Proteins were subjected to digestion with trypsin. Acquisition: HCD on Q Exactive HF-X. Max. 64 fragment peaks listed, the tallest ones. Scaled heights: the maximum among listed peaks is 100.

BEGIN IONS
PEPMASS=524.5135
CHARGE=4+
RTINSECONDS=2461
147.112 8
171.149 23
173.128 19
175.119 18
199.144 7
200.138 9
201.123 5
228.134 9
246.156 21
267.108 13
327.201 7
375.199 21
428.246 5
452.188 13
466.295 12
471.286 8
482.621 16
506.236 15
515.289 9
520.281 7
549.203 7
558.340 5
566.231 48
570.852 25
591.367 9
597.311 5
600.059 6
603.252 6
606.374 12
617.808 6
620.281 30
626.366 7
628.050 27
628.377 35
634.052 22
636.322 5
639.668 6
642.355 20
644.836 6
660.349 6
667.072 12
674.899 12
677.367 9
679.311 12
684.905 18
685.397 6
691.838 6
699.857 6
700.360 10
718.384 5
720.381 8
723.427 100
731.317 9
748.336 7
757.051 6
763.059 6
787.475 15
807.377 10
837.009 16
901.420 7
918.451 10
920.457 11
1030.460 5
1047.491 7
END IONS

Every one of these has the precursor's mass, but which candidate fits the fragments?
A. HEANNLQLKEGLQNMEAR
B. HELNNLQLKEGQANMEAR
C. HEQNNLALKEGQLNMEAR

HEANNLQLKEGLQNMEAR, candidate A.

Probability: 99%
Explained peaks:
mz,ion
566.231,b5
620.281,y5
375.199,y3
246.156,y2
175.119,y1
506.236,y4
267.108,b2
452.188,b4
679.311,b6
920.457,b8
807.377,b7
918.451,y8
700.360,y12-NH3 2+
731.317,y6-NH3
748.336,y6
1047.491,y9
901.420,y8-NH3
549.203,b5-NH3
603.252,y5-NH3
644.836,y11 2+
699.857,y12-H2O 2+
617.808,b11 2+
636.322,y11-NH3 2+
1030.460,y9-NH3